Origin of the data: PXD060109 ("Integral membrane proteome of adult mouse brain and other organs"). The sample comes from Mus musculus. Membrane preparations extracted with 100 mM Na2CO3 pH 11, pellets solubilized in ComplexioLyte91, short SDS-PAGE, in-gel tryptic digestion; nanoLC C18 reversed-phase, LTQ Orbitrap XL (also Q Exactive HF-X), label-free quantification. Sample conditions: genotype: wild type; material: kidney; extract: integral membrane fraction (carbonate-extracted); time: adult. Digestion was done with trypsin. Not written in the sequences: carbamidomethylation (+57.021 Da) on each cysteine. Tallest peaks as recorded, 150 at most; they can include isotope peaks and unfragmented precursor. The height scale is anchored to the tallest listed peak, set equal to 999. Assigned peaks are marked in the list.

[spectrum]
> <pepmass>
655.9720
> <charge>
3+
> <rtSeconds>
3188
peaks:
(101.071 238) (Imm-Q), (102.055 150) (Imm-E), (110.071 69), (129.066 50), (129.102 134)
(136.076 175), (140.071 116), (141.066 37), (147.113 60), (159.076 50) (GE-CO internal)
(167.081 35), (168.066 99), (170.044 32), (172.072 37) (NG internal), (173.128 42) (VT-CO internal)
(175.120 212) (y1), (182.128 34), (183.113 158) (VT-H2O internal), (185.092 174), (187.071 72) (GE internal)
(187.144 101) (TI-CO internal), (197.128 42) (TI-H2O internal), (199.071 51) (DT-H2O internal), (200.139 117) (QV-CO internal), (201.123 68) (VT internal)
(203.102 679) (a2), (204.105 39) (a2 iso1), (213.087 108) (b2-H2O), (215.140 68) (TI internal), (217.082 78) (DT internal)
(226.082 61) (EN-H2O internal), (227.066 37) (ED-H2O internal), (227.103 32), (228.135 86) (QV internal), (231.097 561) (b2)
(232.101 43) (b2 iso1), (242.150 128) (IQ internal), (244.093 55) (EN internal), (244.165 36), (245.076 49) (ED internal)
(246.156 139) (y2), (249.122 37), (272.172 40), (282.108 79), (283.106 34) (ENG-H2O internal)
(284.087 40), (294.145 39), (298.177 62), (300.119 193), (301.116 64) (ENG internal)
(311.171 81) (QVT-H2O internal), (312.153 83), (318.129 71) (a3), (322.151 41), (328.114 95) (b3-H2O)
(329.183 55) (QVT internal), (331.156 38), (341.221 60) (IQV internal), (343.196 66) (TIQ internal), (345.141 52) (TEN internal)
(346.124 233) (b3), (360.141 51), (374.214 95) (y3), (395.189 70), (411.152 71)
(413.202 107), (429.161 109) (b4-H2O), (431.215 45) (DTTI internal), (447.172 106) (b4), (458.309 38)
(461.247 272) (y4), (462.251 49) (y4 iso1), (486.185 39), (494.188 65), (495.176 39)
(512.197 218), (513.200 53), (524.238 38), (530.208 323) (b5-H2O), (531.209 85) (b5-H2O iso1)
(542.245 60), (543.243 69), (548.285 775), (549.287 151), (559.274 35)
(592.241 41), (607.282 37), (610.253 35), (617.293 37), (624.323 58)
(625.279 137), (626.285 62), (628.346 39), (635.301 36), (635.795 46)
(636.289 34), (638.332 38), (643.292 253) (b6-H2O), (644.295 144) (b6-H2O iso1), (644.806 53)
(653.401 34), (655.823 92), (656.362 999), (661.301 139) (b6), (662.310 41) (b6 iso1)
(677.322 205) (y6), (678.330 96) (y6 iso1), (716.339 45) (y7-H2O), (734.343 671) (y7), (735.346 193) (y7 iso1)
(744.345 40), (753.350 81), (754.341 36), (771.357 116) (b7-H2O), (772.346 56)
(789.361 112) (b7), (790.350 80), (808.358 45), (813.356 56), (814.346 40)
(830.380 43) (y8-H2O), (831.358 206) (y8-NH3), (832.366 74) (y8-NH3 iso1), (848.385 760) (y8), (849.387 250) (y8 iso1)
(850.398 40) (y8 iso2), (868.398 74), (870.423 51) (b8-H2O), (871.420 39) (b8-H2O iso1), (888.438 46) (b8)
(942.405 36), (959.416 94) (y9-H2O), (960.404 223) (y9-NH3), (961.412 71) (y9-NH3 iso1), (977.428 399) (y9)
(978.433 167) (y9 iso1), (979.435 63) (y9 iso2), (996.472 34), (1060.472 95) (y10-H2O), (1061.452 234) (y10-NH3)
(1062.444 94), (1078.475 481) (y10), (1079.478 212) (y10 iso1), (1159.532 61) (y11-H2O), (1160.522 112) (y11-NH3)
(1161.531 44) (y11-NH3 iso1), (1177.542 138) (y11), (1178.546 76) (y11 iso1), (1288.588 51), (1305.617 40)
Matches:
#1 TEDTTIQVTENGESSQAR (confidence 99%)
PTMs: none; Precursor mass error: +0.9 ppm; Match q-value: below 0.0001; Protein's organism: Mus musculus; Measured neutral mass: 1964.894 Da; Residues the ladder does not order: T1-E2, T5-I6, E13-S14